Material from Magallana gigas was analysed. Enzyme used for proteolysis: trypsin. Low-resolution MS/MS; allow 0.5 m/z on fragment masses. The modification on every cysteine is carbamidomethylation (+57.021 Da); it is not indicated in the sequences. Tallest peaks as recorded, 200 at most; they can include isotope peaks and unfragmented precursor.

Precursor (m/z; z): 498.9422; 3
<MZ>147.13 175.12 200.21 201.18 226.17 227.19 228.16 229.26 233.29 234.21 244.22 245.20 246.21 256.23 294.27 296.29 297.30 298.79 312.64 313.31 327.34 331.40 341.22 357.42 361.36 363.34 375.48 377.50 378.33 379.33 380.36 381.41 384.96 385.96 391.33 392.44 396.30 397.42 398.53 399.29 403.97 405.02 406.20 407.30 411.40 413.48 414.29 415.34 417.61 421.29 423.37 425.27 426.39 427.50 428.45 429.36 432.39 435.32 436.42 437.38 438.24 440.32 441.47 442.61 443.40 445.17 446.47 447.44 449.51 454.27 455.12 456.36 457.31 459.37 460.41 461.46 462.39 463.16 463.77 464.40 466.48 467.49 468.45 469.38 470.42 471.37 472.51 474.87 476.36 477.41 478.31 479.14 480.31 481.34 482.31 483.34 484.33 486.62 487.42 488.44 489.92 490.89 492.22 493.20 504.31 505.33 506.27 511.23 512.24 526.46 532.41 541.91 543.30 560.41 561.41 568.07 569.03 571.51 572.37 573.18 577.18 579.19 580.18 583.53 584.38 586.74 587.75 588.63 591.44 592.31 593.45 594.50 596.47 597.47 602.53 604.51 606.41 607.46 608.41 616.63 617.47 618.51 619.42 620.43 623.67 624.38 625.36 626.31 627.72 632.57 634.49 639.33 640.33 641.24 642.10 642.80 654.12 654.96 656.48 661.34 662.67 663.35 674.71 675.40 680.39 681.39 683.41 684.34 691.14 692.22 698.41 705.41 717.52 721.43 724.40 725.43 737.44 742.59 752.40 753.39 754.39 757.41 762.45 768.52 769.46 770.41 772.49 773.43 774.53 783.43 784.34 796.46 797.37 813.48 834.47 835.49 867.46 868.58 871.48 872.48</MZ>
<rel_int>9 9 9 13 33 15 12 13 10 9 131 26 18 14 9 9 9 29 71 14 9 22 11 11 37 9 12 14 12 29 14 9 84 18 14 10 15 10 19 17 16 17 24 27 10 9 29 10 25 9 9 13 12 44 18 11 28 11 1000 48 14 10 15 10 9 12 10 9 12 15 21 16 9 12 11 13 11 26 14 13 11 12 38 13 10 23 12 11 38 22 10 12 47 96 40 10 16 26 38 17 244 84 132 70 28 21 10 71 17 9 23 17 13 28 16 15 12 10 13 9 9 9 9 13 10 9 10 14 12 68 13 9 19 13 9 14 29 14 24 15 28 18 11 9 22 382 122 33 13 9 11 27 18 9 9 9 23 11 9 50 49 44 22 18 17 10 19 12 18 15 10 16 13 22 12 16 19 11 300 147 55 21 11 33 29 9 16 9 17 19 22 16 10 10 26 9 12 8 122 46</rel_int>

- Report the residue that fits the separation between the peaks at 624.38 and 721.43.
  Taking the difference yields 97.05, in agreement with proline (P), residue mass 97.05.

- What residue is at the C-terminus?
  Lysine (K)

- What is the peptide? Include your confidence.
  VAGGEPLPITQGEVK
Estimated confidence: confident
Competing matches: -

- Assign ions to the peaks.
  436.42 y8++
624.38 b7
871.48 y8
511.23 b6
661.34 y6
872.48 y8 iso1
560.41 y5
834.47 b9
721.43 b8
512.24 b6 iso1
835.49 b9 iso1

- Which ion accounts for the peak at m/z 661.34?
  Peak m/z 661.34 -> y6: the last 6 residues (TQGEVK), charge 1+.

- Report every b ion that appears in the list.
  b6, b7, b8 and b9.

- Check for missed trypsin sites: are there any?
  None were missed.